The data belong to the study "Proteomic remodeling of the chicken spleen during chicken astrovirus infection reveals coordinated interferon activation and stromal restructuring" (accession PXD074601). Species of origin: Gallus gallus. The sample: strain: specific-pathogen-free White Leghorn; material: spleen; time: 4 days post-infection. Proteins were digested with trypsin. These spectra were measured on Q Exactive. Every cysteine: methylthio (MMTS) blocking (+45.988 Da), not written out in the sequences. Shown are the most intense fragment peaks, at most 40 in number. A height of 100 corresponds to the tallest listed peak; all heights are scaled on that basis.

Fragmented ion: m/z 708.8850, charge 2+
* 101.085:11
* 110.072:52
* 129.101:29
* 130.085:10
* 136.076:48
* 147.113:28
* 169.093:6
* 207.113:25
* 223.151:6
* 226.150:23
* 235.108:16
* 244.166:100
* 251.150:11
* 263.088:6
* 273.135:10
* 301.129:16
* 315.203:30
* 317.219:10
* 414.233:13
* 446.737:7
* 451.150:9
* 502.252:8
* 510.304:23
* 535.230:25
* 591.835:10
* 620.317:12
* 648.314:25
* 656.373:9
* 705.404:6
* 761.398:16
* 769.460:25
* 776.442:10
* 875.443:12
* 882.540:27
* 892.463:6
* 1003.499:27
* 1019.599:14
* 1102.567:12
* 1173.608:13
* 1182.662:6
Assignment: AYYHLLNQVAPK, 0.99
PTMs: none; Theoretical neutral mass: 1415.7561 Da; Matched intensity: 85%; Backbone bonds with an ion: 10 of 11; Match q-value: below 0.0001; Source protein: Lymphocyte cytosolic protein 1 (LCP1, A0A8V0XLM7); Species: Gallus gallus; Measured neutral mass: 1415.755 Da
Peak identities:
* 101.085:11 <n/a>
* 110.072:52 <immonium H>
* 129.101:29 <y1-H2O>
* 130.085:10 <y1-NH3>
* 136.076:48 <immonium Y>
* 147.113:28 <y1>
* 169.093:6 <n/a>
* 207.113:25 <a2>
* 223.151:6 <n/a>
* 226.150:23 <n/a>
* 235.108:16 <b2>
* 244.166:100 <y2>
* 251.150:11 <int(HL)>
* 263.088:6 <n/a>
* 273.135:10 <int(YH-CO)>
* 301.129:16 <int(YH)>
* 315.203:30 <y3>
* 317.219:10 <n/a>
* 414.233:13 <n/a>
* 446.737:7 <n/a>
* 451.150:9 <n/a>
* 502.252:8 <b8++>
* 510.304:23 <y9++>
* 535.230:25 <b4>
* 591.835:10 <y10++>
* 620.317:12 <a5>
* 648.314:25 <b5>
* 656.373:9 <y6>
* 705.404:6 <n/a>
* 761.398:16 <b6>
* 769.460:25 <y7>
* 776.442:10 <n/a>
* 875.443:12 <b7>
* 882.540:27 <y8>
* 892.463:6 <n/a>
* 1003.499:27 <b8>
* 1019.599:14 <y9>
* 1102.567:12 <b9>
* 1173.608:13 <b10>
* 1182.662:6 <y10>